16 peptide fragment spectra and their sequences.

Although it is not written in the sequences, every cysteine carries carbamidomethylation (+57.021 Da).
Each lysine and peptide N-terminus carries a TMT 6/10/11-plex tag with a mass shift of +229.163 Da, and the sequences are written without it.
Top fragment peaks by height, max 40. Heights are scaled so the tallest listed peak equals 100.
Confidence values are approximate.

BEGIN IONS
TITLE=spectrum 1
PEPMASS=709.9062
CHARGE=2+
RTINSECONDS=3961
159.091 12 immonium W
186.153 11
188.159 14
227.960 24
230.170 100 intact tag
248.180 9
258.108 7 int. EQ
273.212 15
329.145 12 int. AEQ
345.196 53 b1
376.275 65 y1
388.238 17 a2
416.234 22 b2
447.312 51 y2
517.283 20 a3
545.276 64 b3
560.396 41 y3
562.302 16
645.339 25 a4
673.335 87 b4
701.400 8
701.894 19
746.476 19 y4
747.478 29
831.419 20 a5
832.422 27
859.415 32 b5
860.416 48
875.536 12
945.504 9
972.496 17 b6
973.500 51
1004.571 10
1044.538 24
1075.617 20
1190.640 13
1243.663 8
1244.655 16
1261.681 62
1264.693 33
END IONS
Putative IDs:
1. DAEQWLAK (confident)
Modified residues: only the fixed ones; Calculated mass: 1417.7971 Da; Precursor error: +0.5 ppm; Protein's organism: Drosophila melanogaster

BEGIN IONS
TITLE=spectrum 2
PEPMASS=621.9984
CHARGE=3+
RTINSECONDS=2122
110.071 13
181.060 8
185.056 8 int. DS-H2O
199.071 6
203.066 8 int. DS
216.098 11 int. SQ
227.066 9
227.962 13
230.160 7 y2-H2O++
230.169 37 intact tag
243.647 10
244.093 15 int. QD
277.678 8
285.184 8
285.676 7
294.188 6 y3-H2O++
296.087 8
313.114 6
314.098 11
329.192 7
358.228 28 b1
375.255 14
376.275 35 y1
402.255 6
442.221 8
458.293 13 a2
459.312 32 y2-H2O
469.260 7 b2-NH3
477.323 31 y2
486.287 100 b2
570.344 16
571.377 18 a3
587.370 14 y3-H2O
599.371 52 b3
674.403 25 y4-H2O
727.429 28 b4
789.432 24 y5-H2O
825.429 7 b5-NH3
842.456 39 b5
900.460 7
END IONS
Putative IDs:
1. QQLQDSQDSQTK (confident)
Modified residues: only the fixed ones; Calculated mass: 1862.9740 Da; Precursor error: -0.3 ppm; Protein's organism: Drosophila melanogaster

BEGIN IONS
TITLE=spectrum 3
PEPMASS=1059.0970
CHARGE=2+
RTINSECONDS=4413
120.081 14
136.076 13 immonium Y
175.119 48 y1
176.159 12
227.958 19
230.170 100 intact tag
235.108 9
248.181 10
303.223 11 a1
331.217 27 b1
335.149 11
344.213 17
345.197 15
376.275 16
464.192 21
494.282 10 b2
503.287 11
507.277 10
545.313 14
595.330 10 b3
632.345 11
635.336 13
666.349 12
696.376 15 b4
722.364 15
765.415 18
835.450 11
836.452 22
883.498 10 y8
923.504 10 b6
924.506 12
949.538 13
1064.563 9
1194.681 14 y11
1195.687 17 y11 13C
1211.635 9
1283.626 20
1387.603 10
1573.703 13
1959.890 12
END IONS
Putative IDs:
1. TYTTINPLTPELGAQLR (probable)
Modified residues: only the fixed ones; Calculated mass: 2116.1731 Da; Precursor error: +3.0 ppm; Protein's organism: Drosophila melanogaster

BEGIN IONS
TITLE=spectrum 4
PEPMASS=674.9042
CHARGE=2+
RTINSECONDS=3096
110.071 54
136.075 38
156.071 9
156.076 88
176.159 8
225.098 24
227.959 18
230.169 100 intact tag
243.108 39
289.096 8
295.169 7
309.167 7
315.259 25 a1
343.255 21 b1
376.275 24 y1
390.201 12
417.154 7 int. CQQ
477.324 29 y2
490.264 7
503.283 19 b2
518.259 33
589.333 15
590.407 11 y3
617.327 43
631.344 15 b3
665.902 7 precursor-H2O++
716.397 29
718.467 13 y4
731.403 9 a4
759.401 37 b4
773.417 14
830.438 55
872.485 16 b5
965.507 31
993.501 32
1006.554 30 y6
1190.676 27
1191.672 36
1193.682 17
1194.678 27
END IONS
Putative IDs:
1. ICQQITK (confident)
Modified residues: only the fixed ones; Calculated mass: 1347.7950 Da; Precursor error: -0.9 ppm; Protein's organism: Drosophila melanogaster

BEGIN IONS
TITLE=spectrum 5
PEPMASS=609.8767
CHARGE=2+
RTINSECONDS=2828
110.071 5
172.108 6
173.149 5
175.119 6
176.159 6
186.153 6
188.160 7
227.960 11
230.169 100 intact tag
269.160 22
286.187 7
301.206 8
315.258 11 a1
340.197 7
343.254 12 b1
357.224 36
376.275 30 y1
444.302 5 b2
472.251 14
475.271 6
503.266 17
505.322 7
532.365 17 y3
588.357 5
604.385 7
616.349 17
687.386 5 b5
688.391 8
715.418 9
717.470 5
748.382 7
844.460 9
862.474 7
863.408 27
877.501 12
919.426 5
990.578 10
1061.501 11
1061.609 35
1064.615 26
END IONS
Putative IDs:
1. ITAGDGVK (probable)
Modified residues: only the fixed ones; Calculated mass: 1217.7385 Da; Precursor error: +0.3 ppm; Protein's organism: Drosophila melanogaster

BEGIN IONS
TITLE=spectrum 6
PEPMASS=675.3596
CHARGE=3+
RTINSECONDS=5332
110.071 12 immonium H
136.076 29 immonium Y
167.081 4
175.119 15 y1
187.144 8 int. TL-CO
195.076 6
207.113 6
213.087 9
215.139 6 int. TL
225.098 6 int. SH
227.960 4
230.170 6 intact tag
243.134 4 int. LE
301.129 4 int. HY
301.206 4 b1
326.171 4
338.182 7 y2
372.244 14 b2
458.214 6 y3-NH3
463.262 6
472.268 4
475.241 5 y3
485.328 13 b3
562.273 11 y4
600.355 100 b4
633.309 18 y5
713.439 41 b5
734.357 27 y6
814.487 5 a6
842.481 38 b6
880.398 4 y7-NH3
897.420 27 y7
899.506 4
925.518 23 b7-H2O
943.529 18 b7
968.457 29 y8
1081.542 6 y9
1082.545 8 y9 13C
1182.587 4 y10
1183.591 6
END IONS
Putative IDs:
1. AALDLETLAYTASHYR (confident)
Modified residues: only the fixed ones; Calculated mass: 2023.0577 Da; Precursor error: -0.4 ppm; Protein's organism: Drosophila melanogaster

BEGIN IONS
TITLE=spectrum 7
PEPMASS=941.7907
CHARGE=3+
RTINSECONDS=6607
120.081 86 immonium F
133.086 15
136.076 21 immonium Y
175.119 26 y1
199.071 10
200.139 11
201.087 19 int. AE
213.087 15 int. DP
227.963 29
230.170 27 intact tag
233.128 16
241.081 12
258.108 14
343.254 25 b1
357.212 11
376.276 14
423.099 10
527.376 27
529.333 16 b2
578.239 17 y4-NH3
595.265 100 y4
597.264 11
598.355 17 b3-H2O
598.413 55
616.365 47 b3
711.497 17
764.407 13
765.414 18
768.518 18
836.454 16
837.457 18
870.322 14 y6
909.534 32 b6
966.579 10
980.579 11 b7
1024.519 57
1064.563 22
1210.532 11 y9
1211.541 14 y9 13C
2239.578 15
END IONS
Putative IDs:
1. LWSPPVAEEDFINLLCDPCYR (probable)
Modified residues: only the fixed ones; Calculated mass: 2822.3611 Da; Precursor error: -3.8 ppm; Protein's organism: Drosophila melanogaster

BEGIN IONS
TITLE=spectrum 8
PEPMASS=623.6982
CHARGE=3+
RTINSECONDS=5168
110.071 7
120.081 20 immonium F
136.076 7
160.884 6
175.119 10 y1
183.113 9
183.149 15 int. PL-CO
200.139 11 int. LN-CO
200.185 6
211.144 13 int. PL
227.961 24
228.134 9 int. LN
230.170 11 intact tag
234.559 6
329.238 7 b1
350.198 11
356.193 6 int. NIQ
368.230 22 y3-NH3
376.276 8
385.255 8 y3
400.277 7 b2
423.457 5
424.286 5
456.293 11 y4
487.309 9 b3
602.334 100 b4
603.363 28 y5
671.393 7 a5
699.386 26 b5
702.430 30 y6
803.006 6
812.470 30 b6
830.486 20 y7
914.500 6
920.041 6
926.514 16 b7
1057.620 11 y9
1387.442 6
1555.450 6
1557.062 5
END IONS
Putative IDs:
1. VASDPLNIQVFAPIR (confident)
Modified residues: only the fixed ones; Calculated mass: 1868.0723 Da; Precursor error: +0.3 ppm; Protein's organism: Drosophila melanogaster

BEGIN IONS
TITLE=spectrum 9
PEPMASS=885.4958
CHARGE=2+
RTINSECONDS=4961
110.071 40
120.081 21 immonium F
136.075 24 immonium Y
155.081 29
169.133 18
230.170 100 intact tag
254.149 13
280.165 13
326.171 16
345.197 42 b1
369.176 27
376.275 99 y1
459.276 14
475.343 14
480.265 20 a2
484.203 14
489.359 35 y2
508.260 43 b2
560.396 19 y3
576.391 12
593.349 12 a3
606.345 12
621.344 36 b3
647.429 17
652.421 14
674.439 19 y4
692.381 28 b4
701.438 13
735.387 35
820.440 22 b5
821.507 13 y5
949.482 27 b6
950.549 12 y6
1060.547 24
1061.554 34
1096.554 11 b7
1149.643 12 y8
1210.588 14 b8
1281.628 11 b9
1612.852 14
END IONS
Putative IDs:
1. DYLAQEFNALK (confident)
Modified residues: only the fixed ones; Calculated mass: 1768.9765 Da; Precursor error: +0.3 ppm

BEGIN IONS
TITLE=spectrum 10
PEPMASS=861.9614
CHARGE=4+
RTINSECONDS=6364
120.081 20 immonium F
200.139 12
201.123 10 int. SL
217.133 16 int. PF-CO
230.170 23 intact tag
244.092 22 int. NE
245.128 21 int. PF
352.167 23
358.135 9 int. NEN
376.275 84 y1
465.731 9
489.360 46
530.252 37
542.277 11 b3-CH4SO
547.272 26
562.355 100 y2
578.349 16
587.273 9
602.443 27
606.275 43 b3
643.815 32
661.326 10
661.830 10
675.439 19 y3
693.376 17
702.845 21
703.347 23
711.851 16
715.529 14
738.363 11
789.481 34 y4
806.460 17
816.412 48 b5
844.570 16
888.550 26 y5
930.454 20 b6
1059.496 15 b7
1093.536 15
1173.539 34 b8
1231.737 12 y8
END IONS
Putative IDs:
1. NM[Oxidation]DPLNENIVSLLQGSQDPFVVNIWK (probable)
Modified residues: oxidation on M2; Calculated mass: 3443.8165 Da; Precursor error: +0.0 ppm

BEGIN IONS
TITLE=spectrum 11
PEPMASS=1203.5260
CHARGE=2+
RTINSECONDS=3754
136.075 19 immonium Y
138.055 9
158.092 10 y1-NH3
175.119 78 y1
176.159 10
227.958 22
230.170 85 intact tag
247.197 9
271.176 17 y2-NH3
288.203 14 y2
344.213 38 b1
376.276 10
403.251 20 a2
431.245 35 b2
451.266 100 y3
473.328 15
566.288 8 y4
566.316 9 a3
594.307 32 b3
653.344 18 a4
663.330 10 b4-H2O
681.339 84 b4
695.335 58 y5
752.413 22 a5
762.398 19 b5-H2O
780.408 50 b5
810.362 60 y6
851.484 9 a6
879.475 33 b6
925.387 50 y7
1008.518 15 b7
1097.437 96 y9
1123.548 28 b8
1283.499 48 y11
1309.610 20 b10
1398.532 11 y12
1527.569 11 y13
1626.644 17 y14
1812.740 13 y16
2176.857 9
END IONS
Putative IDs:
1. NSYSVVEDADGDDDEDYLR (confident)
Modified residues: only the fixed ones; Calculated mass: 2405.0346 Da; Precursor error: +1.2 ppm

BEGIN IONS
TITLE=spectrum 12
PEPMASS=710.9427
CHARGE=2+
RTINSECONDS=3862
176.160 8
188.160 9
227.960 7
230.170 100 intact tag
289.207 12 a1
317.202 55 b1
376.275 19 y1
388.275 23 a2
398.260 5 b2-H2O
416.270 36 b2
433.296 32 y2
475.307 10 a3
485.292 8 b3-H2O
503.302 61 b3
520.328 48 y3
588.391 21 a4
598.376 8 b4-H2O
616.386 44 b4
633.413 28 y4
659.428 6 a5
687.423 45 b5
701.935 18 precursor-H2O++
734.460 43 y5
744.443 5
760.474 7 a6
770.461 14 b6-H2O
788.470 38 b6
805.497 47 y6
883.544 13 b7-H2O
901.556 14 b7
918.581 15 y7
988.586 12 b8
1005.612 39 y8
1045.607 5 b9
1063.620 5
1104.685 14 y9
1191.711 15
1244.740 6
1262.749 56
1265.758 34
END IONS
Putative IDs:
1. SVSLATLSGK (confident)
Modified residues: only the fixed ones; Calculated mass: 1419.8703 Da; Precursor error: +0.4 ppm

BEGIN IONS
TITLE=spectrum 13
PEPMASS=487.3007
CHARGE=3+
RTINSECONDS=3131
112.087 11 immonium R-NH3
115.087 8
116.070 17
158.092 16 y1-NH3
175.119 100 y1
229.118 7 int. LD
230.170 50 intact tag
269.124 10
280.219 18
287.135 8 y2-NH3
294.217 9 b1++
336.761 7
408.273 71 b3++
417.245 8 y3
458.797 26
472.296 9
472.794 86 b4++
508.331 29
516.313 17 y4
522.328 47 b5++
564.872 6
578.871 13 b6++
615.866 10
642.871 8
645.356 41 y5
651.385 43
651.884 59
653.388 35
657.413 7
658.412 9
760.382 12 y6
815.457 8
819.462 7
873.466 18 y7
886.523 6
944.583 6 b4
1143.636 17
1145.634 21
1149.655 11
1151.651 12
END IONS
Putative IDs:
1. KLDEVIER (confident)
Modified residues: only the fixed ones; Calculated mass: 1458.8812 Da; Precursor error: -0.6 ppm

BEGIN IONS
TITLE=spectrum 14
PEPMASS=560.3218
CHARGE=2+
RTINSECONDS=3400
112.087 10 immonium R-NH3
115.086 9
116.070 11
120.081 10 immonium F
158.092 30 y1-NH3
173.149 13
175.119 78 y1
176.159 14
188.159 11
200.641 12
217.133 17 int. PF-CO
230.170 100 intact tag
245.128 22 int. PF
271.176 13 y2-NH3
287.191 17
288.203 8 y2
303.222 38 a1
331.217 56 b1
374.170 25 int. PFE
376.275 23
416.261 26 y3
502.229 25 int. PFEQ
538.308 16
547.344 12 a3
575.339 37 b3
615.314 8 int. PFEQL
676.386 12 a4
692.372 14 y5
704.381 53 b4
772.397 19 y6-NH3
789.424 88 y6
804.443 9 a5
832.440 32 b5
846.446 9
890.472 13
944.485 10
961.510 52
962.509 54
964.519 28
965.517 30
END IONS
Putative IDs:
1. TPFEQLR (confident)
Modified residues: only the fixed ones; Calculated mass: 1118.6287 Da; Precursor error: +0.3 ppm; Protein's organism: Drosophila melanogaster

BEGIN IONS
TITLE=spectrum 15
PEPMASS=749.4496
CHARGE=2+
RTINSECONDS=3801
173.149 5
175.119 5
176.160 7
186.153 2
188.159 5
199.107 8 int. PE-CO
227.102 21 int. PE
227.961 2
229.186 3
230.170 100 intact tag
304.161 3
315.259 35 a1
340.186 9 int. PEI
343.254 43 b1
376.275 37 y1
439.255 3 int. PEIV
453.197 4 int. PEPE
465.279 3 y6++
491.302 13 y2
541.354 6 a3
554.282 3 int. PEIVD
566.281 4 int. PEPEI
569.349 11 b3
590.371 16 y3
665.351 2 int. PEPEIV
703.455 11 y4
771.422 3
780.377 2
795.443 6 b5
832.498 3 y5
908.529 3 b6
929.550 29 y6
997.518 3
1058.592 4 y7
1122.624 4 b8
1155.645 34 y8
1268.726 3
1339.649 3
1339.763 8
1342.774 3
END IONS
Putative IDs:
1. LPEPEIVDK (confident)
Modified residues: only the fixed ones; Calculated mass: 1496.8856 Da; Precursor error: -0.6 ppm; Protein's organism: Drosophila melanogaster

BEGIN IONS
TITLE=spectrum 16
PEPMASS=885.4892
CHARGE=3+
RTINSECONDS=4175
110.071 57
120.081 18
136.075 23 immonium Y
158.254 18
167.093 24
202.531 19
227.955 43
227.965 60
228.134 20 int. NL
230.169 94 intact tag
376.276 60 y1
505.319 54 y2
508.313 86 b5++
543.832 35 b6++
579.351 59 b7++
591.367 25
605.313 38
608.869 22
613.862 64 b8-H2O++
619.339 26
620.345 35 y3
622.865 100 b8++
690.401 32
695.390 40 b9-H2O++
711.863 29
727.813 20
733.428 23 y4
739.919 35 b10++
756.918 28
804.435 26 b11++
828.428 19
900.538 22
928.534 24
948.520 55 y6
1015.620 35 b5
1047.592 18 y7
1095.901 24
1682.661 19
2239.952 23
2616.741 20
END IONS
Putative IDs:
1. KLEADAASYAEVTNLDEK (confident)
Modified residues: only the fixed ones; Calculated mass: 2653.4419 Da; Precursor error: +1.5 ppm; Protein's organism: Drosophila melanogaster

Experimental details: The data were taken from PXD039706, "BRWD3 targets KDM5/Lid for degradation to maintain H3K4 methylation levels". Organism: Drosophila melanogaster. Proteins were proteolysed with trypsin. Setup: Orbitrap Fusion, HCD.